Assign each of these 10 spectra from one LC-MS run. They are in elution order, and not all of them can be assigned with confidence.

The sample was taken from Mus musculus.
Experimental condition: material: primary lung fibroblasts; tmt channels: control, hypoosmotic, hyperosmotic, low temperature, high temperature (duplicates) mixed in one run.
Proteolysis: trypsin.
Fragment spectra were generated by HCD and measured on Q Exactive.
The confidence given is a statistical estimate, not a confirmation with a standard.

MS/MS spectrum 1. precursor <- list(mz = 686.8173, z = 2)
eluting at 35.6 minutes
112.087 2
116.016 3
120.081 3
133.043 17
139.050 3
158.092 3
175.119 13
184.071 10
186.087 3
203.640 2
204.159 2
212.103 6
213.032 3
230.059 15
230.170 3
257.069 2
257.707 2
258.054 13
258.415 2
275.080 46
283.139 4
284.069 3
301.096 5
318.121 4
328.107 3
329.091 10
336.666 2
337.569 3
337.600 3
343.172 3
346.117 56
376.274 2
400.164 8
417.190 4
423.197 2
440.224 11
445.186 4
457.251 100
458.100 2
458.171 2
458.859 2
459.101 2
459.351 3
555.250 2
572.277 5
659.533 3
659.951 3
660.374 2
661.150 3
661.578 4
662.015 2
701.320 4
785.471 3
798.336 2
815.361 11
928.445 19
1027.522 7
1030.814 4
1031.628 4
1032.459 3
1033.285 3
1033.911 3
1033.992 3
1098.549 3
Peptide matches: {"C(cam)NAVINEDPNAR": 0.99}
Organism: Mus musculus
Fragment assignments:
mz,ion
175.119,y1
457.251,y4
572.277,y5
701.320,y6
815.361,y7
928.445,y8
1027.522,y9
1098.549,y10
275.080,b2
346.117,b3
445.186,b4
158.092,y1-NH3
343.172,y3-NH3
440.224,y4-NH3
555.250,y5-NH3
798.336,y7-NH3
257.069,b2-H2O
258.054,b2-NH3
328.107,b3-H2O
329.091,b3-NH3
133.043,a1
318.121,a3
417.190,a4
186.087,internal-NA
212.103,internal-PN
283.139,internal-PNA
112.087,imm R-NH3

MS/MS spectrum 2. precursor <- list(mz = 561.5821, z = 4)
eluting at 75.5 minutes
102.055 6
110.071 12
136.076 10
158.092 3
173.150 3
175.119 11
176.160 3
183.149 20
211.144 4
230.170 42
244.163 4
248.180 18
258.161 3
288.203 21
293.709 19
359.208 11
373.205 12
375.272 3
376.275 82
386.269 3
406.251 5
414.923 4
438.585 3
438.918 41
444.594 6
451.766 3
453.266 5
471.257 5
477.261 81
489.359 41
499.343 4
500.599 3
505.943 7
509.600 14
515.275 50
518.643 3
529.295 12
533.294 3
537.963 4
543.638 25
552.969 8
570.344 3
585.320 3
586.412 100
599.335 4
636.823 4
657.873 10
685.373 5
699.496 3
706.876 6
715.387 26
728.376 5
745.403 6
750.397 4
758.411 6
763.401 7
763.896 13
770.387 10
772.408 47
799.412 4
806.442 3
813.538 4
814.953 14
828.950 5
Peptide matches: {"(tmt)-RETEPK(tmt)DDNLPIK(tmt) picked at isotope +1": 0.99}
Organism: Mus musculus
Fragment assignments:
mz,ion
376.275,y1
489.359,y2
586.412,y3
293.709,y3++
699.496,y4
813.538,y5
386.269,b1
258.161,b2++
745.403,b4
373.205,b4++
657.873,b7++
438.918,b7+++
715.387,b8++
477.261,b8+++
772.408,b9++
515.275,b9+++
828.950,b10++
552.969,b10+++
585.320,b11+++
599.335,b3-NH3
728.376,b4-NH3
706.876,b8-NH3++
763.401,b9-H2O++
763.896,b9-NH3++
183.149,internal-LP-CO
211.144,internal-LP
570.344,internal-PK(tmt)D
685.373,internal-PK(tmt)DD
799.412,internal-PK(tmt)DDN
102.055,imm E
230.170,cleaved tag

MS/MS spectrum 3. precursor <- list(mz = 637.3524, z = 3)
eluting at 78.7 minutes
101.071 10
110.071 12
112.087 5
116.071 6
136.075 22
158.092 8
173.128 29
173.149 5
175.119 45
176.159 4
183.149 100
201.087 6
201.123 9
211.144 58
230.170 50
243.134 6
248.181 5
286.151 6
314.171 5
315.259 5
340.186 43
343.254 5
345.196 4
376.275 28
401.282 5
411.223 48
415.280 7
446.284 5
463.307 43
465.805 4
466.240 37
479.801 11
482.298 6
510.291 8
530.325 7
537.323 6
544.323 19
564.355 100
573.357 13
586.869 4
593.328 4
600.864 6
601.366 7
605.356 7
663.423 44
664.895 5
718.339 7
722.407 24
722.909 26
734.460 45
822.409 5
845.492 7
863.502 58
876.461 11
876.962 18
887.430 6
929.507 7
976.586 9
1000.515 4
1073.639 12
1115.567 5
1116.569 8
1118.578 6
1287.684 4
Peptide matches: {"(tmt)-LK(tmt)EEELQDYQR picked at isotope +1": 0.99}
Organism: Mus musculus
Fragment assignments:
mz,ion
175.119,y1
466.240,y3
822.409,y6
343.254,b1
415.280,b3++
479.801,b4++
544.323,b5++
600.864,b6++
664.895,b7++
722.407,b8++
158.092,y1-NH3
286.151,y2-NH3
315.259,a1
101.071,imm Q
112.087,imm R-NH3
136.075,imm Y
230.170,cleaved tag
601.366,b6++ M+1
722.909,b8++ M+1

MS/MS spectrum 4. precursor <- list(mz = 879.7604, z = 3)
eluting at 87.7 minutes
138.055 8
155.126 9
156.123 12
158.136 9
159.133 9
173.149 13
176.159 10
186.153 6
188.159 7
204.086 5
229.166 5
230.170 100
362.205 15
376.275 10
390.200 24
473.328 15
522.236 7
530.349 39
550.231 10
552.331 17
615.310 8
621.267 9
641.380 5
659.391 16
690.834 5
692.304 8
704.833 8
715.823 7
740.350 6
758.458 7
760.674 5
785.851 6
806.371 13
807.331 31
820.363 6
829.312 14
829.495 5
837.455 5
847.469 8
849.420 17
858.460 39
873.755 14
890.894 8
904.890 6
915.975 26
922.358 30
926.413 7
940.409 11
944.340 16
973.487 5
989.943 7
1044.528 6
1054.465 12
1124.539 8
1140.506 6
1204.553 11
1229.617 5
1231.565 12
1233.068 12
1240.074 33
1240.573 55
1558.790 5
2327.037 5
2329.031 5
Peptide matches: no reliable match

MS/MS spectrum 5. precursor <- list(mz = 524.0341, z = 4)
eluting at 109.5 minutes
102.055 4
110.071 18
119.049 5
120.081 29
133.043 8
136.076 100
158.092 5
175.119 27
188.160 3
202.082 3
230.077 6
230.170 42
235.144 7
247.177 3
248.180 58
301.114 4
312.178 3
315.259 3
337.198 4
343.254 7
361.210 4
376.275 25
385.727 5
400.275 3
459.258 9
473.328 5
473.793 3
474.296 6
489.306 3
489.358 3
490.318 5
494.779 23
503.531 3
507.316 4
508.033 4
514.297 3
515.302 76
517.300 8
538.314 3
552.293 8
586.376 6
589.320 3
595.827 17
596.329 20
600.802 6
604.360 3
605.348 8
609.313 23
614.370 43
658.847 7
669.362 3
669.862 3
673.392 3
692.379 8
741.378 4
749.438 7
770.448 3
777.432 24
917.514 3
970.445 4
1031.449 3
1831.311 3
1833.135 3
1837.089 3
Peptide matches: {"(tmt)-MLDK(tmt)EDFTM(ox)MK(tmt) picked at isotope +1": 0.90}
Organism: Mus musculus
Fragment assignments:
mz,ion
376.275,y1
507.316,y2
361.210,b1
474.296,b2
589.320,b3
473.793,b4++
538.314,b5++
595.827,b6++
669.362,b7++
489.306,y2-H2O
102.055,imm E
120.081,imm F
230.170,cleaved tag
596.329,b6++ M+1
669.862,b7++ M+1

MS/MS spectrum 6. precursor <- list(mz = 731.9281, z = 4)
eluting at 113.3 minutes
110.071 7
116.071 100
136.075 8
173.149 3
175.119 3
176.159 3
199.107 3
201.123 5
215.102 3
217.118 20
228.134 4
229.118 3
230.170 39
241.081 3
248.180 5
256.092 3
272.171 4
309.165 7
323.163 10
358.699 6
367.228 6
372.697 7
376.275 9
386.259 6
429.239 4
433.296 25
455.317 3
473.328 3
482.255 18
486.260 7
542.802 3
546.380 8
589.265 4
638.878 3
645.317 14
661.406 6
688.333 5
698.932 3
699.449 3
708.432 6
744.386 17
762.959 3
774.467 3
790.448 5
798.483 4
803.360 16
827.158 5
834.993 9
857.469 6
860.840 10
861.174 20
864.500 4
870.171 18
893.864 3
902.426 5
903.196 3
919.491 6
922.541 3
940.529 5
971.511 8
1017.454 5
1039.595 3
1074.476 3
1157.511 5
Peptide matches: {"(tmt)-HDYVLNIQVK(tmt)PK(tmt)PTASEVTP picked at isotope +1": 0.99}
Organism: Mus musculus
Fragment assignments:
mz,ion
116.071,y1
217.118,y2
367.228,b1
482.255,b2
645.317,b3
323.163,b3++
744.386,b4
372.697,b4++
857.469,b5
429.239,b5++
971.511,b6
486.260,b6++
542.802,b7++
834.993,b10++
708.432,b12+++
774.467,b14+++
827.158,b16+++
870.171,b17+++
903.196,b18+++
199.107,y2-H2O
201.123,internal-VT
228.134,internal-LN
229.118,internal-EV
455.317,internal-K(tmt)P
110.071,imm H
136.075,imm Y
230.170,cleaved tag

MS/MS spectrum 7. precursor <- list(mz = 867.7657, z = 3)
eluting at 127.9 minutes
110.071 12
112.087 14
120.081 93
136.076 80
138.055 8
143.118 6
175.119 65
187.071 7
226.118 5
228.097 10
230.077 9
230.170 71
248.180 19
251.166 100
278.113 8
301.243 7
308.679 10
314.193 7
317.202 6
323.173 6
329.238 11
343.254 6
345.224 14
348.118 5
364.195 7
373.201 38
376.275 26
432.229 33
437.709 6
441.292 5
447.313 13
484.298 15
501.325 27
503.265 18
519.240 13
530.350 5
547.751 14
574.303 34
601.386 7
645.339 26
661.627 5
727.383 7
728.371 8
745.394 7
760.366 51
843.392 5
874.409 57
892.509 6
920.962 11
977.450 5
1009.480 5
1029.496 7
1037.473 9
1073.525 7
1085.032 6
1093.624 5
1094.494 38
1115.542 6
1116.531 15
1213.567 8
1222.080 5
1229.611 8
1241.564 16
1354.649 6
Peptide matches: {"(tmt)-SDAAADNYGFLLSSVDEDGIRR picked at isotope +1": 0.99}
Organism: Mus musculus
Fragment assignments:
mz,ion
175.119,y1
501.325,y4
251.166,y4++
308.679,y5++
745.394,y6
373.201,y6++
920.962,y16++
1085.032,y20++
317.202,b1
432.229,b2
503.265,b3
574.303,b4
645.339,b5
760.366,b6
874.409,b7
1037.473,b8
1094.494,b9
1241.564,b10
1354.649,b11
314.193,y2-NH3
484.298,y4-NH3
727.383,y6-H2O
728.371,y6-NH3
364.195,y6-H2O++
843.392,y7-NH3
1029.496,y9-NH3
1115.542,y10-H2O
1116.531,y10-NH3
1229.611,y11-NH3
1009.480,a8
1213.567,a10
187.071,internal-DA
230.077,internal-DN
278.113,internal-NY
112.087,imm R-NH3
120.081,imm F
136.076,imm Y
230.170,cleaved tag

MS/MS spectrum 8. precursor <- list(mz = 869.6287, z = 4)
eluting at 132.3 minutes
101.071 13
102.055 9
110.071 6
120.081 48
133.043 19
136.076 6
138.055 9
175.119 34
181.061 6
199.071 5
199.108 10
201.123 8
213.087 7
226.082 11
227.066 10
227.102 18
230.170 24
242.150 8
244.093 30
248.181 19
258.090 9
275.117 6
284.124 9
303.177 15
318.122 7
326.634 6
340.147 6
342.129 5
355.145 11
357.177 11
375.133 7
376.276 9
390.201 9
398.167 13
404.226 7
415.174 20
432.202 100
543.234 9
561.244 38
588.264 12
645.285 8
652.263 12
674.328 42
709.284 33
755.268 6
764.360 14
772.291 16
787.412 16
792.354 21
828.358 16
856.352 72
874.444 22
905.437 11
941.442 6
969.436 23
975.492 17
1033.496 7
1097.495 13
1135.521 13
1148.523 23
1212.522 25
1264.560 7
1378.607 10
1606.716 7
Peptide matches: {"(tmt)-C(cam)M(ox)DGFLQDPEGNC(cam)VDINEC(cam)TSLLEPC(cam)R picked at isotope +1": 0.95}
Organism: Mus musculus
Fragment assignments:
mz,ion
175.119,y1
432.202,y3
561.244,y4
674.328,y5
787.412,y6
874.444,y7
975.492,y8
1135.521,y9
1264.560,y10
1378.607,y11
1606.716,y13
390.201,b1
652.263,b3
709.284,b4
856.352,b5
969.436,b6
1097.495,b7
1212.522,b8
318.122,y2-NH3
415.174,y3-NH3
543.234,y4-H2O
588.264,b3-CH4SO
645.285,b4-CH4SO
792.354,b5-CH4SO
905.437,b6-CH4SO
1033.496,b7-CH4SO
1148.523,b8-CH4SO
828.358,a5
941.442,a6
199.108,internal-PE-CO
201.123,internal-SL
213.087,internal-DP
227.102,internal-PE
242.150,internal-LQ
244.093,internal-QD
258.090,internal-PC(cam)
284.124,internal-PEG
342.129,internal-DPE
357.177,internal-LQD
375.133,internal-C(cam)VD
398.167,internal-PEGN
101.071,imm Q
102.055,imm E
120.081,imm F
133.043,imm C(cam)
230.170,cleaved tag

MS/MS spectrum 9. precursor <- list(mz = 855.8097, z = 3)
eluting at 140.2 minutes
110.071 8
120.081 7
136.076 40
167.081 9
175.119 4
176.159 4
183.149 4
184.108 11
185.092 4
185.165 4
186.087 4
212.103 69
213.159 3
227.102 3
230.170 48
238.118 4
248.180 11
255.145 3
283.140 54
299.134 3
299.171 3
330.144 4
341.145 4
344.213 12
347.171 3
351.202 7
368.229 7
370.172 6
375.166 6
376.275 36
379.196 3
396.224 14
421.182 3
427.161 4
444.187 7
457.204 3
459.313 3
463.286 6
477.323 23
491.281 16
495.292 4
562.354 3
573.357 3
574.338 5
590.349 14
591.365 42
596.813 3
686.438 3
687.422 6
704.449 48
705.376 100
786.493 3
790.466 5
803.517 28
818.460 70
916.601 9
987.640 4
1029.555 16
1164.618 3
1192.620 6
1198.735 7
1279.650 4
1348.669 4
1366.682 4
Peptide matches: {"(tmt)-NFVDLPNYSSPNALVLNTK(tmt) picked at isotope +1": 0.99}
Organism: Mus musculus
Fragment assignments:
mz,ion
376.275,y1
477.323,y2
591.365,y3
704.449,y4
803.517,y5
916.601,y6
987.640,y7
1198.735,y9
344.213,b1
491.281,b2
590.349,b3
705.376,b4
818.460,b5
1029.555,b7
1192.620,b8
1279.650,b9
1366.682,b10
459.313,y2-H2O
573.357,y3-H2O
574.338,y3-NH3
686.438,y4-H2O
687.422,y4-NH3
786.493,y5-NH3
1348.669,b10-H2O
463.286,a2
562.354,a3
790.466,a5
1164.618,a8
167.081,internal-SP-H2O
184.108,internal-PN-CO
185.092,internal-SP
185.165,internal-LV-CO
186.087,internal-NA
212.103,internal-PN
213.159,internal-LV
283.140,internal-PNA
299.134,internal-SPN
299.171,internal-NAL
370.172,internal-SPNA
375.166,internal-PNY
396.224,internal-PNAL
495.292,internal-PNALV
120.081,imm F
136.076,imm Y
230.170,cleaved tag

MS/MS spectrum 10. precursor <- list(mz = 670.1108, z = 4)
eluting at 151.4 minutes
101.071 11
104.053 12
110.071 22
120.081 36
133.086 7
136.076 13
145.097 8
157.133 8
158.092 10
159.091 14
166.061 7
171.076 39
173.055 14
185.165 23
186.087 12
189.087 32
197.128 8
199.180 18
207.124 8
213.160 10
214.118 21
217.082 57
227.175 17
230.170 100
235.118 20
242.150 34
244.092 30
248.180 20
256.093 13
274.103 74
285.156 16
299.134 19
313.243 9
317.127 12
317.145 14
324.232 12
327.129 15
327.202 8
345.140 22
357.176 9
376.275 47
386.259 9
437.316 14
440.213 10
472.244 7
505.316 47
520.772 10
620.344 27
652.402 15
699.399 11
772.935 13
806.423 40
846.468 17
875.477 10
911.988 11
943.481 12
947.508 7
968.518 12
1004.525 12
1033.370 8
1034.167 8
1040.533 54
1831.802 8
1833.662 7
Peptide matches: {"TDGALLVNAMFFK(tmt)PHWDEK(tmt)": 0.99}
Organism: Mus musculus
Fragment assignments:
mz,ion
376.275,y1
505.316,y2
620.344,y3
806.423,y4
943.481,y5
472.244,y5++
1040.533,y6
520.772,y6++
699.399,y7++
772.935,y8++
846.468,y9++
911.988,y10++
947.508,y11++
1004.525,y12++
217.082,b2
274.103,b3
345.140,b4
256.093,b3-H2O
327.129,b4-H2O
440.213,b5-H2O
189.087,a2
317.145,a4
158.092,internal-NA-CO
173.055,internal-DG
185.165,internal-LV-CO
186.087,internal-NA
199.180,internal-LL-CO
207.124,internal-PH-CO
213.160,internal-LV
214.118,internal-VN
227.175,internal-LL
235.118,internal-PH
242.150,internal-GAL
244.092,internal-DGA
285.156,internal-VNA
317.127,internal-NAM
327.202,internal-LVN
357.176,internal-DGAL
652.402,internal-FFK(tmt)
104.053,imm M
110.071,imm H
120.081,imm F
159.091,imm W
230.170,cleaved tag